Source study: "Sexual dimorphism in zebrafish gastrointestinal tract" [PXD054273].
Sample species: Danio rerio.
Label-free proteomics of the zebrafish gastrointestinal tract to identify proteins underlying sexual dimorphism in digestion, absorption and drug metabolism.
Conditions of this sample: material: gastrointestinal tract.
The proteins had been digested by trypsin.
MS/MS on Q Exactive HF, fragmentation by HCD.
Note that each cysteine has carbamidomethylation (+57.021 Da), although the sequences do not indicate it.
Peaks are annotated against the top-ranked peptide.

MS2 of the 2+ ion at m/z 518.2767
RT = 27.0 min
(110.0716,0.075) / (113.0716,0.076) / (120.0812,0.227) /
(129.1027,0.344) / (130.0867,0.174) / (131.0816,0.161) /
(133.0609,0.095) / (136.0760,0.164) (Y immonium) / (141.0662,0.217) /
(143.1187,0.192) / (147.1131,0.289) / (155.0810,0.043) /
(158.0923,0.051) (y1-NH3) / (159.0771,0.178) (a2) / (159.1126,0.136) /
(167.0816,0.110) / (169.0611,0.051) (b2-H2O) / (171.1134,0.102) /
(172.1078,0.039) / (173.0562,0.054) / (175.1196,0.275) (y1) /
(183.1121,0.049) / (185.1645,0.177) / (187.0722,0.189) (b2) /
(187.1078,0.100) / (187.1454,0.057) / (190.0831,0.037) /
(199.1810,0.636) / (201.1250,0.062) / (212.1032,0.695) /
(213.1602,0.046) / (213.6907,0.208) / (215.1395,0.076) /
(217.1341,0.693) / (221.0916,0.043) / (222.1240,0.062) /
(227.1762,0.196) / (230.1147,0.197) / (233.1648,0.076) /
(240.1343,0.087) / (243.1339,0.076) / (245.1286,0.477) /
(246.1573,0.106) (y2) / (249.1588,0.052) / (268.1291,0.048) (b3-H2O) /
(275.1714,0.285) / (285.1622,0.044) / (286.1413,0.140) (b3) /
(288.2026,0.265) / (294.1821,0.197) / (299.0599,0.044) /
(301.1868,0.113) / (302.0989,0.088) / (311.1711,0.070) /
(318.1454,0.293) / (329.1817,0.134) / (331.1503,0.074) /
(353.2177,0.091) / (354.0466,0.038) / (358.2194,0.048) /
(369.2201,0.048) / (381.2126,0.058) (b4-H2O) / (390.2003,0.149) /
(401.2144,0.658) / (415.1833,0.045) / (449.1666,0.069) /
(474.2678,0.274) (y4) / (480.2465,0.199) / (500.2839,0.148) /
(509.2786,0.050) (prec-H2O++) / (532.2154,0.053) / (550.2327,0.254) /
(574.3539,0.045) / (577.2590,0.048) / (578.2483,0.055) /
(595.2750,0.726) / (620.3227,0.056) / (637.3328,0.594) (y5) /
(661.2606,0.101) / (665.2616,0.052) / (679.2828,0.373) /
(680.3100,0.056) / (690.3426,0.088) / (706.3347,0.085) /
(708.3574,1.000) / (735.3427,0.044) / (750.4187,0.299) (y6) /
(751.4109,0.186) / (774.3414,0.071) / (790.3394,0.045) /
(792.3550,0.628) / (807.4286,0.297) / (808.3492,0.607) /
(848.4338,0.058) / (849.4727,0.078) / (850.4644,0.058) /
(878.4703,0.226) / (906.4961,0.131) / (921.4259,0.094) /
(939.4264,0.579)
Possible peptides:
1) EGVIYVEAR	very likely, 90%
PTMs: none
Elemental formula: C46H74N12O15
Precursor error: -0.8 ppm
Intensity explained: 14%
Cleavages seen: 6 of 8
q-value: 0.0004
From protein: Adenosine deaminase (ada, Q6DG22)
Observed mass: 1034.539 Da
Order not fixed by the main ion series: E1-G2, V6-E7